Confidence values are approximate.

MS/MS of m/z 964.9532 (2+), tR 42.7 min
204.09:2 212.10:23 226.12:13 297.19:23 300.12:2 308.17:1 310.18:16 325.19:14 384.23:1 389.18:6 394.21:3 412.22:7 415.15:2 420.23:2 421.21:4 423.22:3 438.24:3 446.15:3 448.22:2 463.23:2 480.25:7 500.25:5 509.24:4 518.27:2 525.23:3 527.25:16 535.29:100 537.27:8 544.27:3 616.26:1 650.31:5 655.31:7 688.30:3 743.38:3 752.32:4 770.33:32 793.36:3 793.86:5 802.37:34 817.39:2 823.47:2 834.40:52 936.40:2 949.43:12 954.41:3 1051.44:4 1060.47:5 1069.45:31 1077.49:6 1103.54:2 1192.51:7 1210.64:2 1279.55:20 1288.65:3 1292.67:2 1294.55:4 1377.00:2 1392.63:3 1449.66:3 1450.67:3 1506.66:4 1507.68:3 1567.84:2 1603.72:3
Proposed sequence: (pyro)-QTIPGGLSDQDPSDPQYK (prob. 99%)
Modified residues: cyclisation to pyroglutamate on the N-terminus; Formula: C83H125N21O32; Monoisotopic mass: 1927.8800 Da; Mass error: +6.2 ppm; Explained intensity: 72%; Cleavages seen: 13 of 17; Protein: LOW QUALITY PROTEIN: uncharacterized protein LOC113519879 (LOC113519879, A0ABM3MZ11); Organism: Galleria mellonella; Measured neutral mass: 1927.892 Da
Assigned peaks:
  535.29 y(4)
  834.40 y(7)
  802.37 y(15)^2+
  212.10 internal PGG
  1279.55 y(11)
  527.25 internal PGGLSD
  310.18 y(2)
  325.19 internal IPGG
  226.12 internal PQ
  949.43 y(8)
  537.27 b(6)
  1192.51 y(10)
  412.22 internal PGGLS
  480.25 b(5)
  1077.49 y(9)
  389.18 internal PQY
  1060.47 y(9)-NH3
  650.31 y(5)
  793.86 y(15)-NH3^2+
  421.21 y(3)-NH3
  1506.66 y(14)
  525.23 internal PSDPQ
  688.30 internal PSDPQY
  1449.66 y(13)
  446.15 internal SDQD
  793.36 y(15)-H2O^2+
  438.24 y(3)
  1392.63 y(12)
  423.22 b(4)
  1603.72 y(15)
  300.12 internal DPS
  415.15 internal DPSD
  518.27 y(4)-NH3
  420.23 y(3)-H2O

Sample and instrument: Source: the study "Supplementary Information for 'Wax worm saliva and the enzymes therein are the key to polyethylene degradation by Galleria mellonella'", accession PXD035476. Organism(s): Galleria mellonella. Conditions of this sample: material: saliva; time: larva; medium: beeswax. Proteolysis: trypsin. Spectra from Q Exactive HF.